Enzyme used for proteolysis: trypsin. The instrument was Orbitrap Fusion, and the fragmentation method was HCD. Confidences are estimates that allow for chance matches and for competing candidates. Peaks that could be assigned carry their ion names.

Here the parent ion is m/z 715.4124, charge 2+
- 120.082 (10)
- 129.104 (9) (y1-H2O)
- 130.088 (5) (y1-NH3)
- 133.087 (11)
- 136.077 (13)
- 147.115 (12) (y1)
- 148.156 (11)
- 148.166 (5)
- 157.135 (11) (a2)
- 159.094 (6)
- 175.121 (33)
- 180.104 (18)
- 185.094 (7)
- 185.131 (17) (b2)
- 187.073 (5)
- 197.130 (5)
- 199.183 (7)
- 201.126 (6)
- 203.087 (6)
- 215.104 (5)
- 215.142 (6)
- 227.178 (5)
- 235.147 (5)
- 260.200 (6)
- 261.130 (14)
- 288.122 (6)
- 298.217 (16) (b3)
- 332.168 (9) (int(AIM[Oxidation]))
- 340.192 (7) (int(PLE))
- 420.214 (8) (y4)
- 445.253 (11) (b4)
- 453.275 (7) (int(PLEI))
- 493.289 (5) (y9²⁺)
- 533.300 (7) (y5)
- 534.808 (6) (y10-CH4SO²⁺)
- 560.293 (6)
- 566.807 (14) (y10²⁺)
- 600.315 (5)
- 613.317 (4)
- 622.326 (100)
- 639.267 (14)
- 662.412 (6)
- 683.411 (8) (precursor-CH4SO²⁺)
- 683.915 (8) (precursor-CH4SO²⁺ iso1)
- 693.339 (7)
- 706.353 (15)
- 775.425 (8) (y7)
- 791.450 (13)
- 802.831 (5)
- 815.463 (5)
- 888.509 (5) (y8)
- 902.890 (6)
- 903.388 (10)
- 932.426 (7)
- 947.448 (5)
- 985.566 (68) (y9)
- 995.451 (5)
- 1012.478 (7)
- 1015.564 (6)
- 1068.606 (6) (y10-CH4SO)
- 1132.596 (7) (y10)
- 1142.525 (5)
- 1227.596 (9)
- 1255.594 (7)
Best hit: LAIM[Oxidation]PLEIISGEK
Reliability: 99%
Modified residues: oxidation on M4 | Chemical formula: C64H112N14O20S | Calculated monoisotopic mass: 1428.7898 Da | Precursor mass error: +14.3 ppm | Share of listed intensity explained: 37% | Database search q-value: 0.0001